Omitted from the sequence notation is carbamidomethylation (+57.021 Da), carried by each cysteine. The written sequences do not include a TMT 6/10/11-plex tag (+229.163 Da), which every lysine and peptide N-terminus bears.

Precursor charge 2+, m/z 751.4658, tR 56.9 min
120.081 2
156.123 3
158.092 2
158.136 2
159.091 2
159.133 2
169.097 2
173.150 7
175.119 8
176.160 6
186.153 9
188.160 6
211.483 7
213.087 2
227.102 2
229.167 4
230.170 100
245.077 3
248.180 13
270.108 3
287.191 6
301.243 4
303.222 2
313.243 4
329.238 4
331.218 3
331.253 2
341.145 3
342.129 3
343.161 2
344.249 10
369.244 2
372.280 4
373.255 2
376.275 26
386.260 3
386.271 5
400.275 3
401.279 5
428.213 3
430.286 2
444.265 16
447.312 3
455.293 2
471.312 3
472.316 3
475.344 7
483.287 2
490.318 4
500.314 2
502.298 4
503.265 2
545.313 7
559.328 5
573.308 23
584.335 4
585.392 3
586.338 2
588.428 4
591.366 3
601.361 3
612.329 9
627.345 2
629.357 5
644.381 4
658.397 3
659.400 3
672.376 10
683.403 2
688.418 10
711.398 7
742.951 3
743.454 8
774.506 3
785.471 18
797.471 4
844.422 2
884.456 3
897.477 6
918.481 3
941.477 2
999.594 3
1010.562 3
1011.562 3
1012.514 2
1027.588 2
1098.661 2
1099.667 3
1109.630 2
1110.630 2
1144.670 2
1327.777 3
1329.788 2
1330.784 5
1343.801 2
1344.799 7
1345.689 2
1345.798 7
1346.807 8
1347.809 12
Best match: RNEVWLVK (confident, 99%)
Modifications: only the fixed ones
Elemental formula: C64[13C]8H118N16[15N]2O16
Bond coverage: 7 of 7
Protein: Heme-binding protein 1 (Hebp1, Q9R257)
Protein's organism: Mus musculus
Precursor neutral mass: 1500.917 Da
Assigned peaks:
376.275	y1
475.344	y2
588.428	y3
774.506	y4
386.271	b1
500.314	b2
629.357	b3
1027.588	b6
483.287	b2-17
612.329	b3-17
711.398	b4-17
897.477	b5-17
1010.562	b6-17
1109.630	b7-17
472.316	a2
601.361	a3
999.594	a6
742.951	precursor-17^2
159.091	immonium W
230.170	whole tag
1011.562	b6-17 M+1
1110.630	b7-17 M+1
Apparently also in the isolation window: TVEVPEDEVVR/2 at m/z 750.91, with y1 175.119, y3 373.255, b2 430.286, y4 502.298, b3 559.328, b4 658.397

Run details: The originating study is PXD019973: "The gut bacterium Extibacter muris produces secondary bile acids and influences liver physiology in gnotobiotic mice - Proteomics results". The origin of the sample is Mus musculus. Experimental condition: material: liver. Proteins were proteolysed with trypsin. The data come from Q Exactive HF.